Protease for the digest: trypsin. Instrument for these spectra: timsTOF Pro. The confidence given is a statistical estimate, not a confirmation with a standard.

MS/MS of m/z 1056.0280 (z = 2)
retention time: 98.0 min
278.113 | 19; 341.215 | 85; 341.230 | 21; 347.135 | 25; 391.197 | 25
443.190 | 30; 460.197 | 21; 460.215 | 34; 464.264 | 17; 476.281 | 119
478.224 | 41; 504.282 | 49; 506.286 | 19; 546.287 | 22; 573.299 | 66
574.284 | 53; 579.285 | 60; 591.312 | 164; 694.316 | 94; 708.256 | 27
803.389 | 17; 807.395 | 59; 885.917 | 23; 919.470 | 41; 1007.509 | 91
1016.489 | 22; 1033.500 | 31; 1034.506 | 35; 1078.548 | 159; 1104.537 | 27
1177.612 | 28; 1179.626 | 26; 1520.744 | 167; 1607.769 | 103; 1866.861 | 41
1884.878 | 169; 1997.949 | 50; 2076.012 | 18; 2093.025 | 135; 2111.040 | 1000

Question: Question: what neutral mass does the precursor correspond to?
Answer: Computed: 2110.041 Da. Method: (m/z − 1.00728) × 2.

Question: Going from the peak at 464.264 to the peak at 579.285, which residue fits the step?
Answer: The distance between the peaks is 115.021, which fits the residue mass of aspartate (D), 115.027.

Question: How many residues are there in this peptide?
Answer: The peptide is 19 residues long.

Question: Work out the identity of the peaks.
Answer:
464.264: y4
579.285: y5 +D
694.316: y6 +D
807.395: y7 +I
1007.509: y9 +SL
1078.548: y10 +A
1177.612: y11 +V
1520.744: y14 +PDM
1607.769: y15 +S
885.917: y16++ +Y
1884.878: y17 +N
1997.949: y18 +L
341.215: b3 +ILN
504.282: b4 +Y
591.312: b5 +S
803.389: b7 +PD
1033.500: b9 +MV
1104.537: b10 +A
1866.861: y17-H2O
573.299: b5-H2O
574.284: b5-NH3
1016.489: b9-NH3
2111.040: p
278.113: int. NY
391.197: int. LNY
1034.506: b9 13C

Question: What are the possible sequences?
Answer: ILNYSPDMVASLIDDAFAR
Assignment confidence: 99%